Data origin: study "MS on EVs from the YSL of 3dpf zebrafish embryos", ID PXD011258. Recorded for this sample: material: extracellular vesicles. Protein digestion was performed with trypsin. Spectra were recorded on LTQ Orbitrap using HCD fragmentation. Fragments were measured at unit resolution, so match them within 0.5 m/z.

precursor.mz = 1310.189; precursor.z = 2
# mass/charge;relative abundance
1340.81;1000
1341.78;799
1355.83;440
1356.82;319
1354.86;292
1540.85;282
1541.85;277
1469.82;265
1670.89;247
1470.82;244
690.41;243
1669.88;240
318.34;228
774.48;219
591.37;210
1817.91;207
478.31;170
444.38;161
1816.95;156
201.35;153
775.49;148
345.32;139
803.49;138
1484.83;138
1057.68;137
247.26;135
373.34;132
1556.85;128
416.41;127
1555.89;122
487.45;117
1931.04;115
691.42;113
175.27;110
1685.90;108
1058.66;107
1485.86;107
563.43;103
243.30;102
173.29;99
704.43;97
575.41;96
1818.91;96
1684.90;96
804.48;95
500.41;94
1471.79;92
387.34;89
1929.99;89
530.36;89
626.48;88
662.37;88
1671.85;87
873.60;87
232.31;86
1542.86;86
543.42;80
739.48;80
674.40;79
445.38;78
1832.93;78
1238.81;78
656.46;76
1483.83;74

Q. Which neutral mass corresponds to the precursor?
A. Neutral mass = 2 × (m/z − 1.00728) = 2618.363 Da.

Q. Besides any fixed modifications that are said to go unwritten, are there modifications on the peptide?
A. Yes, modified as follows: oxidation on M1 and carbamidomethylation on C4.

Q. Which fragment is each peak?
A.
y1 175.27
y4 416.41
y5 487.45
y8 774.48
y9 873.60
y11 1057.68
y14 1340.81
y15 1469.82
y16 1540.85
y17 1669.88
y18 1816.95
y19 1929.99
b2 247.26
b4 478.31
b5 591.37
b6 690.41
b7 803.49
a6 662.37
b6 iso1 691.42
y11 iso1 1058.66
y14 iso1 1341.78
y15 iso1 1470.82
y16 iso1 1541.85
y17 iso1 1670.89
y19 iso1 1931.04

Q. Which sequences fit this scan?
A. M[+15.9949]VAC[+57.0215]IVLFEAEPSVALVSSLAGALR
Probability correct: 90%

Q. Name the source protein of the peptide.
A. Vitellogenin 1 (vtg1, Q1LWN2), residues 552 to 576 (shared; other genes: 1).

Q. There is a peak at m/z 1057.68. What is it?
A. Ion y11 is the peak at m/z 1057.68: the last 11 residues (ALVSSLAGALR), charge 1+.